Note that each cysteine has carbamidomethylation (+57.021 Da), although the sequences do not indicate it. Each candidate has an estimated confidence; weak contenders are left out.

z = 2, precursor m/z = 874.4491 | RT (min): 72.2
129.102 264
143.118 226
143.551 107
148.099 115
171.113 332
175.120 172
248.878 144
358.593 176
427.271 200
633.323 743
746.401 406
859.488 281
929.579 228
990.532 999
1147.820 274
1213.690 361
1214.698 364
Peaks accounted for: [(633.32, "y7"), (746.40, "y8"), (859.49, "y9"), (990.53, "y10"), (171.11, "b2"), (129.10, "y1-H2O"), (143.12, "a2")]
Possible peptides:
1. VASTDANVMLLGESGVGK (prob. 90%)
PTMs: none; Formula: C73H126N20O27S; Calculated mass: 1746.8822 Da; Mass error: +0.8 ppm; Bond coverage: 5 of 17; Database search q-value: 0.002; Protein match: Transcriptional regulatory protein FlgR (flgR, O25408); Taxon: Helicobacter pylori; Residues the ladder does not order: V1-A2, S3-V8, G12-K18

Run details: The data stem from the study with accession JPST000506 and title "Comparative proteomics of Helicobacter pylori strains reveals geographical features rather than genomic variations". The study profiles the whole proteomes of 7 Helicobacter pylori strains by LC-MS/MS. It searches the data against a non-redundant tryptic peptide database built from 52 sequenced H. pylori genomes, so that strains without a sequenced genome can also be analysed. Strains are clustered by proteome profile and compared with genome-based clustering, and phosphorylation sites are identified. Bacterial cell lysates digested with trypsin, with phosphopeptide analysis; LC-MS/MS on Q Exactive and TripleTOF 5600 instruments. The sample: organism: Helicobacter pylori. Peptides were produced with trypsin as the protease.